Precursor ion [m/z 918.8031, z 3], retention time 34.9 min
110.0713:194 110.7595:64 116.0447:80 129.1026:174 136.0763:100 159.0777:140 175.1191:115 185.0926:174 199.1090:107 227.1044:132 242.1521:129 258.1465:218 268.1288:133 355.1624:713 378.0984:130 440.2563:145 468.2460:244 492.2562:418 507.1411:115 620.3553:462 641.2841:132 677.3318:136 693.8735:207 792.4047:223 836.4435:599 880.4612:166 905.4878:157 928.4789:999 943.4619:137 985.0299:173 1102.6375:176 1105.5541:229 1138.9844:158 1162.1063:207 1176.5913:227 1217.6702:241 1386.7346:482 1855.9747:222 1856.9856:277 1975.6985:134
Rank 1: SAVSSPEQLPSPTSPIAAEIGDKPYGR 99%
Molecular formula: C120H192N32O42
Theoretical neutral mass: 2753.3872 Da
Precursor mass error: +0.1 ppm
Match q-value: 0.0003
Precursor neutral mass: 2753.387 Da
Fragment ions: 136.0763 -> Imm-Y, 159.0777 -> b2, 175.1191 -> y1, 185.0926 -> internal SP, 199.1090 -> internal PT, 227.1044 -> internal PE, 242.1521 -> internal QL, 258.1465 -> b3, 355.1624 -> internal PEQ, 468.2460 -> internal PEQL, 492.2562 -> y4, 620.3553 -> y5, 693.8735 -> y13++, 792.4047 -> y7, 836.4435 -> y16++, 905.4878 -> y8, 928.4789 -> y18++, 985.0299 -> y19++, 1105.5541 -> y10, 1162.1063 -> y22++, 1176.5913 -> y11, 1386.7346 -> y13, 1855.9747 -> y18, 1856.9856 -> y18 iso1

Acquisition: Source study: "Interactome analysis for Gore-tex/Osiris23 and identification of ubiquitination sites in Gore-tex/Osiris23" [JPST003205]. Sample: Drosophila melanogaster. The study asks how the ER protein Gore-tex/Osiris23 (Gox) drives nanopore formation in Drosophila olfactory hair cuticle through ER-phagy and endocytosis. Affinity purification mass spectrometry of tagged Gox expressed in S2 cells was used to find interacting proteins, and a PTM analysis mapped Gox ubiquitination sites. Sample conditions: strain: Schneider 2 (S2) cells; material: cultured cells; medium: Sf-900II serum-free medium. Digestion was done with trypsin.